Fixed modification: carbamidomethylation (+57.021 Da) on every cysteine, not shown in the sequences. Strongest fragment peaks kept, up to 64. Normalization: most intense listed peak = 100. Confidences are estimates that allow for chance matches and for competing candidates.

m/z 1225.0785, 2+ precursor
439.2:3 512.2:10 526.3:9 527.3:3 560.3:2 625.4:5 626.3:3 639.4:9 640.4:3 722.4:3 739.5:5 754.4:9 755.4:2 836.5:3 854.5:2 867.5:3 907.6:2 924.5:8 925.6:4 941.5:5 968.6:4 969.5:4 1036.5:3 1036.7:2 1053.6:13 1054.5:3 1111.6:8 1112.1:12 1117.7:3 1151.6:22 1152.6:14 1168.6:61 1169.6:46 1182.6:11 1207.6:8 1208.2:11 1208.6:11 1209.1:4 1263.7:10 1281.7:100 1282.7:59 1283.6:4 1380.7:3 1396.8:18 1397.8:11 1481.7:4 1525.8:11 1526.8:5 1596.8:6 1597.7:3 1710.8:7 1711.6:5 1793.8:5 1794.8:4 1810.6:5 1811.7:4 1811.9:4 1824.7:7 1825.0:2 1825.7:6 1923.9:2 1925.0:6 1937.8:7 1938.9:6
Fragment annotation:
1281.7: y11+
1168.6: b10+
1282.7: y11+ isotope
1169.6: b10+ isotope
1151.6: b10-NH3+
1396.8: y12+
1152.6: b10-NH3+ isotope
1053.6: b9+
1525.8: y13+
1397.8: y12+ isotope
1263.7: y11-H2O+
512.2: b4+
754.4: y6+
639.4: y5+
526.3: y4+
1111.6: y19++
924.5: b8+
1710.8: y15+
1937.8: y17+
1824.7: y16+
1596.8: y14+
1938.9: y17+ isotope
739.5: b6+
625.4: b5+
1793.8: b16-NH3+
1526.8: y13+ isotope
968.6: y8+
1481.7: b13+
925.6: b8+ isotope
1794.8: b16-NH3+ isotope
1036.5: b9-NH3+
527.3: y4+ isotope
1597.7: y14+ isotope
722.4: b6-NH3+
836.5: b7-NH3+
1054.5: b9+ isotope
439.2: y3+
867.5: y7+
626.3: b5+ isotope
640.4: y5+ isotope
1923.9: b17+
907.6: b8-NH3+
755.4: y6+ isotope
Assignment: INHFLNNAEDPSETLDLSYEK (confidence 0.99)
Matched intensity: 82%
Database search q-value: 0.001
From protein: Phage shock protein A (BAE27_15625, A0A1E7YIJ3)
Location: 15-35
Neutral mass: 2448.142 Da

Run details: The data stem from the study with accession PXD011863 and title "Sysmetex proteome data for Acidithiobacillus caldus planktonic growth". organism=Acidithiobacillus caldus. Sample details: material: planktonic cells. Digested with trypsin. Analysis was carried out on LTQ Orbitrap Elite. Fragment m/z values are accurate only to about 0.5.